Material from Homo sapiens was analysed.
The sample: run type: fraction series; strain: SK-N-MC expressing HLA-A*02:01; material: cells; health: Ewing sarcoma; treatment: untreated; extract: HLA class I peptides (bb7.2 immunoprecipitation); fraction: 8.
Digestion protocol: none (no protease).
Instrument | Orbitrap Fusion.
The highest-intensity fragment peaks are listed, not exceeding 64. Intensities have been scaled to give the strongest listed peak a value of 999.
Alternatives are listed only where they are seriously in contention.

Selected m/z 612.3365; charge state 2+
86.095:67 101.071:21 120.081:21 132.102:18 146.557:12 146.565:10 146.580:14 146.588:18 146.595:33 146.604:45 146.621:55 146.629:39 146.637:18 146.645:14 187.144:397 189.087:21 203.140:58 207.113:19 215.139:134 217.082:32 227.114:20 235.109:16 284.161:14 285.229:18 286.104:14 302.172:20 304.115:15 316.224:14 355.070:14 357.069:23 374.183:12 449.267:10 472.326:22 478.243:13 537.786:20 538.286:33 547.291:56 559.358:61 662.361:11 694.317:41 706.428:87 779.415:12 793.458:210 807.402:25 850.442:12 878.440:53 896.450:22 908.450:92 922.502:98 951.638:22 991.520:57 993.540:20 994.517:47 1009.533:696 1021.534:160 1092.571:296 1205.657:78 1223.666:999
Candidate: TLSESFSRIAL, probability 0.99
PTMs: none
Formula: C54H90N14O18
Precursor error: +2.2 ppm
Intensity explained: 82%
Cleavages seen: 9 of 10
Taxon: Homo sapiens
Fragment matches: 86.095 -> Imm-L/I, 120.081 -> Imm-F, 132.102 -> y1, 187.144 -> a2, 189.087 -> internal SE-28, 203.140 -> y2, 207.113 -> internal SF-28, 215.139 -> b2, 217.082 -> internal SE, 235.109 -> internal SF, 284.161 -> b3-18, 286.104 -> internal SES-18, 302.172 -> b3, 304.115 -> internal SES, 316.224 -> y3, 472.326 -> y4, 478.243 -> internal SFSR, 537.786 -> b10-18^2, 559.358 -> y5, 706.428 -> y6, 793.458 -> y7, 908.450 -> b8, 922.502 -> y8, 991.520 -> y9-18, 993.540 -> a9, 1009.533 -> y9, 1021.534 -> b9, 1092.571 -> b10, 1223.666 -> parent